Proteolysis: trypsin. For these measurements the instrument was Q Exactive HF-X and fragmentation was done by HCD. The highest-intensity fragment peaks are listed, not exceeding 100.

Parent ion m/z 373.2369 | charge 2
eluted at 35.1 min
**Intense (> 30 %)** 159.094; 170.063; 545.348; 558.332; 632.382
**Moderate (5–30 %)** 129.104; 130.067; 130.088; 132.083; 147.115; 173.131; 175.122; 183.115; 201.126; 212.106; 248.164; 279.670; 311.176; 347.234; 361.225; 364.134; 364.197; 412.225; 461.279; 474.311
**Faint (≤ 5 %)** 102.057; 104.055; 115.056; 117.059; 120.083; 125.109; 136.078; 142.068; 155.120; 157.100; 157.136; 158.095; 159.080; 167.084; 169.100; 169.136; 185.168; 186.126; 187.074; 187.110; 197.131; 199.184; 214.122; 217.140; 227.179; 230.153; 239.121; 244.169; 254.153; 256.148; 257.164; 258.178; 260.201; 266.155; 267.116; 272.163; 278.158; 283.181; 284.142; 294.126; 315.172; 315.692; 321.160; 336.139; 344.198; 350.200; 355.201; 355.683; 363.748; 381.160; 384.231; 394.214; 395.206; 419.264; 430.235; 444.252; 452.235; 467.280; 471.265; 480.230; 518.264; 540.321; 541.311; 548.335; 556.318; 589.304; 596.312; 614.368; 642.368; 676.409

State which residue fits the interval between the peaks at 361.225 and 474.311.
It works out to 113.086, which fits leucine or isoleucine (L/I) (residue mass 113.084).

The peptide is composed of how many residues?
7 residues in total.

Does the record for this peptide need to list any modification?
None.

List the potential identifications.
LSAISVR (98%)

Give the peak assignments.
632.382 [y(6)], 545.348 [y(5)], 173.131 [a(2)], 201.126 [b(2)], 361.225 [y(3)], 474.311 [y(4)], 175.122 [y(1)], 183.115 [b(2)-H2O], 254.153 [b(3)-H2O], 614.368 [y(6)-H2O], 344.198 [y(3)-NH3], 272.163 [b(3)], 244.169 [a(3)], 158.095 [y(1)-NH3], 257.164 [y(2)-NH3]

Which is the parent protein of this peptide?
HTH merR-type domain-containing protein (CKN69_04425, A0A2R7ZV68, Carnobacterium divergens), residues 10 to 16.

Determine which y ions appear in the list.
y1, y3, y4, y5 and y6.

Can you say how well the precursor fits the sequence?
That is an error of +13.2 ppm, since the calculated m/z is 373.2320.

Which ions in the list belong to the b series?
b2 and b3.